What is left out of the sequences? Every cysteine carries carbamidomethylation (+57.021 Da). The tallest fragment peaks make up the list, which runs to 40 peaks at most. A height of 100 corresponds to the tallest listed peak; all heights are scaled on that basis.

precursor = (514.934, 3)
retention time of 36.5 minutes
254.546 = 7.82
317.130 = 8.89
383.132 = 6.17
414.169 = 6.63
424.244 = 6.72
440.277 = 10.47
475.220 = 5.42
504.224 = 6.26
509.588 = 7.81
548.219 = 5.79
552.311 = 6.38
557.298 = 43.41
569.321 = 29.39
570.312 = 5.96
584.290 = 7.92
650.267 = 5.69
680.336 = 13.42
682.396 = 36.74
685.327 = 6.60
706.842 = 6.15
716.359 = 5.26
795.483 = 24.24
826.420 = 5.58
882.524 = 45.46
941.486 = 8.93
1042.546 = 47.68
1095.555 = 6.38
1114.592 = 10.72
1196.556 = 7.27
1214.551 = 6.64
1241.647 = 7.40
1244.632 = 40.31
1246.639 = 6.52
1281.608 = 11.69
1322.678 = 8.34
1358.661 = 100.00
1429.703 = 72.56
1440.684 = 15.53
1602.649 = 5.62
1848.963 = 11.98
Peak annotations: 440.277 is y_3 +HKR; 569.321 is y_4 +E; 682.396 is y_5 +I; 795.483 is y_6 +L; 882.524 is y_7 +S; 1042.546 is y_8 +C; 557.298 is y_9++ +A; 1244.632 is y_10 +M; 1358.661 is y_11 +N; 1429.703 is y_12 +A; 1095.555 is y_9-H2O; 706.842 is y_12-NH3++; 317.130 is int(ANM)
Ranked matches:
- LANMACSLIEHKR (confidence 0.99)
Mods: only the fixed ones | Formula: C64H111N21O19S2 | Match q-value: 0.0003 | From protein: Large ribosomal subunit protein bL17 (rplQ, A5FN14) | Species: Flavobacterium johnsoniae | Precursor neutral mass: 1541.780 Da | Cleavage: one end was not made by the enzyme | Order not fixed by the main ion series: H11-R13

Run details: Species sampled: Flavobacterium johnsoniae. The enzyme used for digestion was trypsin. Acquired on timsTOF Pro.